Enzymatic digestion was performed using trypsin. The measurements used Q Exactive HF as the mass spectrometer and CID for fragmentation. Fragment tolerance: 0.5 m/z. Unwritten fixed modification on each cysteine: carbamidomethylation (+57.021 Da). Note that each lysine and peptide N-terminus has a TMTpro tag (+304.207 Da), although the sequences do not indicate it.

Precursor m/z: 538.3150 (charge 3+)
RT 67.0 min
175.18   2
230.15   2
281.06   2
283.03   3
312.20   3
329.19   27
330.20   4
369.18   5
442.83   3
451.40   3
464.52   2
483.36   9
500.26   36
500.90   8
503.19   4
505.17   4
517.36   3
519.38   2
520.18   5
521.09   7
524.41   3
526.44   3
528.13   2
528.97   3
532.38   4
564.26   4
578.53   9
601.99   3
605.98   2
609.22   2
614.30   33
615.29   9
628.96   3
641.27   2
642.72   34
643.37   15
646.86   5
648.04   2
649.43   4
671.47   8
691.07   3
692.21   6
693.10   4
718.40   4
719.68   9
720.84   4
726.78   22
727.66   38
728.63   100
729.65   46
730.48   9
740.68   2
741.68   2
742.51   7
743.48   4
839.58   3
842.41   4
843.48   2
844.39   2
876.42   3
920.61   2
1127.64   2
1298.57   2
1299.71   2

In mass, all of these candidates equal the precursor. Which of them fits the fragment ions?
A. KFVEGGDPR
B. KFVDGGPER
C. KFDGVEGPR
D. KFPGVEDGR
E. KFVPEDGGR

Candidate C. b and y ions matched to peaks: 9 for A, 7 for B, 13 for C, 8 for D and 7 for E.

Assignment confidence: near certain
Peak identities: 175.18 y(1), 312.20 y(3)-NH3, 329.19 y(3), 442.83 b(2)^2, 500.26 b(3)^2, 528.97 b(4)^2, 578.53 b(5)^2, 614.30 y(6), 615.29 y(6) M+1, 642.72 b(6)^2, 671.47 b(7)^2, 719.68 b(8)^2, 876.42 y(8)